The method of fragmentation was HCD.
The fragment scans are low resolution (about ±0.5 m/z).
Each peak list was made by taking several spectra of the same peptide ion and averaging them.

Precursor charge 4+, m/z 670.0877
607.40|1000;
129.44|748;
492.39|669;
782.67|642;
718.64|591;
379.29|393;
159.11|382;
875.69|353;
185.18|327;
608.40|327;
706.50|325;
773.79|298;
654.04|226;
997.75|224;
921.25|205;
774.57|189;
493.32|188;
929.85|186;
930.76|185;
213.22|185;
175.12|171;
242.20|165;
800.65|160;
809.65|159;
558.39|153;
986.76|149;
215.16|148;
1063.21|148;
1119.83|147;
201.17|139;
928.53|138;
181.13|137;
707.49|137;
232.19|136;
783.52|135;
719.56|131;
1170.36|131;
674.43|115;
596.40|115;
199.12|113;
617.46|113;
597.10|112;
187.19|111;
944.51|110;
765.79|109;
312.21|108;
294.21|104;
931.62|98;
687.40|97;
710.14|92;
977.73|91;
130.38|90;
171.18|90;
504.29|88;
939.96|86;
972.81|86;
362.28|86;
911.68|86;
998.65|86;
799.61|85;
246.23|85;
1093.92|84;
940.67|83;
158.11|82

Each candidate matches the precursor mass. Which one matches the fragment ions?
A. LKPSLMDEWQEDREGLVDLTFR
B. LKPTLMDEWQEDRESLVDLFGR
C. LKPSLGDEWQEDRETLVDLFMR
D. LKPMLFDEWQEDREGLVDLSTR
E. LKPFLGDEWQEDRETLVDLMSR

Answer: B

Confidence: 0.99
Fragment assignments:
- 175.12: y1
- 232.19: y2
- 379.29: y3
- 492.39: y4
- 607.40: y5
- 706.50: y6
- 596.40: y10^2
- 654.04: y11^2
- 718.64: y12^2
- 782.67: y13^2
- 875.69: y14^2
- 939.96: y15^2
- 997.75: y16^2
- 1063.21: y17^2
- 1119.83: y18^2
- 1170.36: y19^2
- 242.20: b2
- 799.61: b7
- 928.53: b8
- 986.76: b16^2
- 1093.92: b18^2
- 215.16: y2-17
- 362.28: y3-17
- 977.73: b16-18^2
- 159.11: imm W
- 493.32: y4 13C
- 608.40: y5 13C
- 707.49: y6 13C